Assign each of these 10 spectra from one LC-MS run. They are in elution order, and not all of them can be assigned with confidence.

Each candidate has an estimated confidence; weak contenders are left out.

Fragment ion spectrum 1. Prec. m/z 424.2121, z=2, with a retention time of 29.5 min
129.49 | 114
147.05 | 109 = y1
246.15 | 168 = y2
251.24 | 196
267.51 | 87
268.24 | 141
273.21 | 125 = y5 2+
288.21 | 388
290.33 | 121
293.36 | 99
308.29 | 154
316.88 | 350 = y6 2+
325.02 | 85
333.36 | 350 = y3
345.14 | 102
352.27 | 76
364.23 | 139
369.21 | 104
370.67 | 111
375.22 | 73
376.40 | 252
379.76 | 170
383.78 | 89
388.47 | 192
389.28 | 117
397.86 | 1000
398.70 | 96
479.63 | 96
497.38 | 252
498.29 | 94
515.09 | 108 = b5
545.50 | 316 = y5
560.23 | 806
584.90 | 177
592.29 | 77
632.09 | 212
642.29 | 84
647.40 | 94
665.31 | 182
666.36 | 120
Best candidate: QSSPDSVK - 65%; something unlisted - 35%
Observed mass: 846.410 Da

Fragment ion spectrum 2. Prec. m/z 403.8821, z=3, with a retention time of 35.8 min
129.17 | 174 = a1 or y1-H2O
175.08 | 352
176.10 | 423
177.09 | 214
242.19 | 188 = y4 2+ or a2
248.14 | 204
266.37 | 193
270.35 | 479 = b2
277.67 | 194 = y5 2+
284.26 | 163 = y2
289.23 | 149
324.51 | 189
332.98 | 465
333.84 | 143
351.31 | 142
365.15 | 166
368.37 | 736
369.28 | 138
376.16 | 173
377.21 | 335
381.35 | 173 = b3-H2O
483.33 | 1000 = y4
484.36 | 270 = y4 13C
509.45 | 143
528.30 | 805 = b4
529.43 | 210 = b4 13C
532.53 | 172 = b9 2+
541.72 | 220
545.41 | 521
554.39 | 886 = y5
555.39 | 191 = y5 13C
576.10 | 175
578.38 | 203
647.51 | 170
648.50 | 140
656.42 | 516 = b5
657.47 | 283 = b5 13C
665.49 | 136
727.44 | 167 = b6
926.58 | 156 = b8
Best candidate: RLEEQAAQHK - 75%; something unlisted - 25%
Observed mass: 1208.624 Da

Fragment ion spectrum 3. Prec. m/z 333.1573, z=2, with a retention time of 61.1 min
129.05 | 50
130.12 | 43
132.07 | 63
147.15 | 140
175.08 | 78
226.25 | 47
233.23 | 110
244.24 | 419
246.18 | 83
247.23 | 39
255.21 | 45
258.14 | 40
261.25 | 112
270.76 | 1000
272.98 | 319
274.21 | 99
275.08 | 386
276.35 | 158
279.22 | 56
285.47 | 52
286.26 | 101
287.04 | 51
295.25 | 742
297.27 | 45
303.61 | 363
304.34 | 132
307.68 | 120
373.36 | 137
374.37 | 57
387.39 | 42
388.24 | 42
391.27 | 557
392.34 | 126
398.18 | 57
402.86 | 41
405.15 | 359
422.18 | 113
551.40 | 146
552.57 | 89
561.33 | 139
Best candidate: no reliable match
Observed mass: 664.300 Da

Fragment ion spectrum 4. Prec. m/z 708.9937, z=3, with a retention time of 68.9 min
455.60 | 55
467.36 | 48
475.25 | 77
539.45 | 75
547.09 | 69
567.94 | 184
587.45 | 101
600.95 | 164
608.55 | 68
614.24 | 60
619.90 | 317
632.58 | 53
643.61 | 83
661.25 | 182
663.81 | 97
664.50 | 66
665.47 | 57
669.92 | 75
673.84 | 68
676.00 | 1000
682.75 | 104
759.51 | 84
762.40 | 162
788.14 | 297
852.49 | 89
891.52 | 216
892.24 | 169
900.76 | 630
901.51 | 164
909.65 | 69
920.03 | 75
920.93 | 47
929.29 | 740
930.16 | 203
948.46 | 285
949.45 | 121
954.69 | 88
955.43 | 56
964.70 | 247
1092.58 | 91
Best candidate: unknown
Observed mass: 2123.959 Da

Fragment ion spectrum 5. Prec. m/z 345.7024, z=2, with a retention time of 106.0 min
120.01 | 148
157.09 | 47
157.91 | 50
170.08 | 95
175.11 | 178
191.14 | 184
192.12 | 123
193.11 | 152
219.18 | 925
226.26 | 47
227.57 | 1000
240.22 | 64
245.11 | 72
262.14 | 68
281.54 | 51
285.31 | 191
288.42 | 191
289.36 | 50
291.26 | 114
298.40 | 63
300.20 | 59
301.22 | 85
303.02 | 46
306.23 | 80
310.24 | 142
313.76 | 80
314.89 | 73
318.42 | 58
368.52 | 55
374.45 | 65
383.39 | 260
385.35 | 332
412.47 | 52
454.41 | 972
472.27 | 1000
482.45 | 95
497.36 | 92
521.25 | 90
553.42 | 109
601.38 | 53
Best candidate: unassigned
Observed mass: 689.390 Da

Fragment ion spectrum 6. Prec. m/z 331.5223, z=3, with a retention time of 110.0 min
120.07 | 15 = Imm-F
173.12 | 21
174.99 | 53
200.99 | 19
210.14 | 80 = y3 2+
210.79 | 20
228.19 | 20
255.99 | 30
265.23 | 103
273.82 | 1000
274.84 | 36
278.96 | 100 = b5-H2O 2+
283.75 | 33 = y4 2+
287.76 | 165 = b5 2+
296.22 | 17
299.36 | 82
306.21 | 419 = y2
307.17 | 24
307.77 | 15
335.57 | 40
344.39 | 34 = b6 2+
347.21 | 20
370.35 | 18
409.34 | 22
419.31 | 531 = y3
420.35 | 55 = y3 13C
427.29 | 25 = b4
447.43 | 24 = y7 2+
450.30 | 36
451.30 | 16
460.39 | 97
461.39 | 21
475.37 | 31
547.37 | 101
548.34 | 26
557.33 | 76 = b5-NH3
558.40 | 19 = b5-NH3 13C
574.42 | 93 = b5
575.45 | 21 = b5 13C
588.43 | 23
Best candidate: VRNGFLMR - 99%
Intensity explained: 47%
Species: Homo sapiens
Observed mass: 991.545 Da
Stretches of unproven order: R2-G4, M7-R8

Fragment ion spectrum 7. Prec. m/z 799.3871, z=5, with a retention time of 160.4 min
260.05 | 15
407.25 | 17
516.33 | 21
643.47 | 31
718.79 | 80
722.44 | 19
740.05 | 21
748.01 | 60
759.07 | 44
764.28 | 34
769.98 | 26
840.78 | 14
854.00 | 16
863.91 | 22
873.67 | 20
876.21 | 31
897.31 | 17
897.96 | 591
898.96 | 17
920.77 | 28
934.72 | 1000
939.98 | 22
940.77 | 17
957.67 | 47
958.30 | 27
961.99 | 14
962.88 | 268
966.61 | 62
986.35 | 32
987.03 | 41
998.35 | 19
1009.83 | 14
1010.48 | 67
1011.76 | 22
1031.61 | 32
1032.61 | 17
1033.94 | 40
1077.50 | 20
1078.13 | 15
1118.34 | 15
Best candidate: unknown
Observed mass: 3991.899 Da

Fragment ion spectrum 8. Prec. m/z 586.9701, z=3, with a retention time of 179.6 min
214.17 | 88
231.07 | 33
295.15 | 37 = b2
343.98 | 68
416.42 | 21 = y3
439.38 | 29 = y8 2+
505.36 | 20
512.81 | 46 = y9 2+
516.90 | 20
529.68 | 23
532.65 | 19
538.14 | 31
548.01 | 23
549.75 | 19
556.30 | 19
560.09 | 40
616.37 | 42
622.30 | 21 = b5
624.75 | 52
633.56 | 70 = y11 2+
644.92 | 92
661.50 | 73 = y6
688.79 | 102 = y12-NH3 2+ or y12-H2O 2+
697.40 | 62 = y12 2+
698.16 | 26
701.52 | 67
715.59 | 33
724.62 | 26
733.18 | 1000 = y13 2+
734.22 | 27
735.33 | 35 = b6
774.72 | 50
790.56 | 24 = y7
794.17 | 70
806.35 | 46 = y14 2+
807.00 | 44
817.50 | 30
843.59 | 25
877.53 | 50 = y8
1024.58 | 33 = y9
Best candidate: FM[Oxidation]AQQIFSESSALKR - 99%
Intensity explained: 63%
Species: Homo sapiens
Observed mass: 1757.888 Da
Stretches of unproven order: S10-A12, L13-R15

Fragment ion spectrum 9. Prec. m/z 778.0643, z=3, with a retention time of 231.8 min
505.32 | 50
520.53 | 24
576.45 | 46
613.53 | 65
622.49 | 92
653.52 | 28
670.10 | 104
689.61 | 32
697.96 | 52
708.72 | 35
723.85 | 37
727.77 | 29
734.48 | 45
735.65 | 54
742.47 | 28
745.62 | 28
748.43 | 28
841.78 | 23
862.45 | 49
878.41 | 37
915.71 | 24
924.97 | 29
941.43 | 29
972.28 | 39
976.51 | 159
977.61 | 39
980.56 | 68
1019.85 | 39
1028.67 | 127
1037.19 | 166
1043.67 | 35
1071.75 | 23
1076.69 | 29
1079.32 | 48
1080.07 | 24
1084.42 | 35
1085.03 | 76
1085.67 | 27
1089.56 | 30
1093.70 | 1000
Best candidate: no peptide assigned
Observed mass: 2331.171 Da

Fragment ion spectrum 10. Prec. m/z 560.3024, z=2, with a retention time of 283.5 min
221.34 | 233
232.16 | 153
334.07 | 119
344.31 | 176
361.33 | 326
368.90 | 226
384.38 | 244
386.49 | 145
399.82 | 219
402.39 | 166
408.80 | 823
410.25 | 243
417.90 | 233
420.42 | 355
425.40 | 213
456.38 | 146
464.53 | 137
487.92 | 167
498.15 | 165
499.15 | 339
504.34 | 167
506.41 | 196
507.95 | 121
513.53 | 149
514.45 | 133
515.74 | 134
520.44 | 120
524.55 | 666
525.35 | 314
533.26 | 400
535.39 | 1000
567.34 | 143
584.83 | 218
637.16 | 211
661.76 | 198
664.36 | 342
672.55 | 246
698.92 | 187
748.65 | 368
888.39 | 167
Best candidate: unidentified
Observed mass: 1118.590 Da

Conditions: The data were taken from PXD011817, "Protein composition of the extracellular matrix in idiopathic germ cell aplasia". The material is from Homo sapiens. Recorded for this sample: material: testis decellularized extracellular matrix; clinical group: idiopathic non-obstructive azoospermia; extract: urea/thiourea/CHAPS/Zwittergent solubilized ECM proteins, tryptic FASP digest. The peptides result from digestion with trypsin. The instrument was LTQ Orbitrap. Fragment tolerance: 0.5 m/z.